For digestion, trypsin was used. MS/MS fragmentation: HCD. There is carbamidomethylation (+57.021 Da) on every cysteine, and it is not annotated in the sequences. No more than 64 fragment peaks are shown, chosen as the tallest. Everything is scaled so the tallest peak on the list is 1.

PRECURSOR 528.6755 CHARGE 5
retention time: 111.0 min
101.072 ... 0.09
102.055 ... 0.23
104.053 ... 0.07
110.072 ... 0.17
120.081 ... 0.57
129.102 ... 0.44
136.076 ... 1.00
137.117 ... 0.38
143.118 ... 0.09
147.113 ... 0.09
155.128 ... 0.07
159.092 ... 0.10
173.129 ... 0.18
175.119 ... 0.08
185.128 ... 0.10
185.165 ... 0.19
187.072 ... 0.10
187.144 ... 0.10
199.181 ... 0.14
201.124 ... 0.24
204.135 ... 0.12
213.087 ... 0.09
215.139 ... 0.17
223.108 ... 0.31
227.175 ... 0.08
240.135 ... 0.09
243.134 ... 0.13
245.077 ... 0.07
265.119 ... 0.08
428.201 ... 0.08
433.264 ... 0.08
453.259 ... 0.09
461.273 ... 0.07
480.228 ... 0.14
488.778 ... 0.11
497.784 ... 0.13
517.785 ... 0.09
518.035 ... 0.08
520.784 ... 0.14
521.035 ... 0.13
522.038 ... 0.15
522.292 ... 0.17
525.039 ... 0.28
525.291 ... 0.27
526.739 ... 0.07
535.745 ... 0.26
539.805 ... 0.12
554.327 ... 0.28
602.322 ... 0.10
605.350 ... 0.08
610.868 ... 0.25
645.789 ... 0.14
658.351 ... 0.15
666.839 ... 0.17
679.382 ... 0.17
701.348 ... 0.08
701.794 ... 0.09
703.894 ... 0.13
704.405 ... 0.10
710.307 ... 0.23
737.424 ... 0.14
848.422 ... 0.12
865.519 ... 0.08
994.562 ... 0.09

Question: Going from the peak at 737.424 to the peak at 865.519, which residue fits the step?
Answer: The spacing comes out at 128.095. That corresponds to lysine (K), residue mass 128.095.

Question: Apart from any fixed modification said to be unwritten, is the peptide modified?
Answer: No, none to report.

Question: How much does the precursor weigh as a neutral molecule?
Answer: Mass (neutral) 2638.341 Da, computed as (m/z − 1.00728) × 5.

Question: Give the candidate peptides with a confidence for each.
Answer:
* DERKNPDSQYGELIEKYIKEGK (very strong)

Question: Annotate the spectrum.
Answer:
imm. Q 101.072
imm. E 102.055
y1-H2O 129.102
imm. Y 136.076
y1 147.113
y2 204.135
b2 245.077
b7^2 428.201
y7^2 433.264
y4 461.273
y8-H2O^2 488.778
y8^2 497.784
b9-H2O^2 526.739
b9^2 535.745
y9^2 554.327
y10^2 610.868
b11^2 645.789
b12-NH3^2 701.794
y12^2 703.894
b12^2 710.307
y6 737.424
y7 865.519
y8 994.562

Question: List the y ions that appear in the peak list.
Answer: y1, y2, y4, y6, y7, y8, y9, y10 and y12.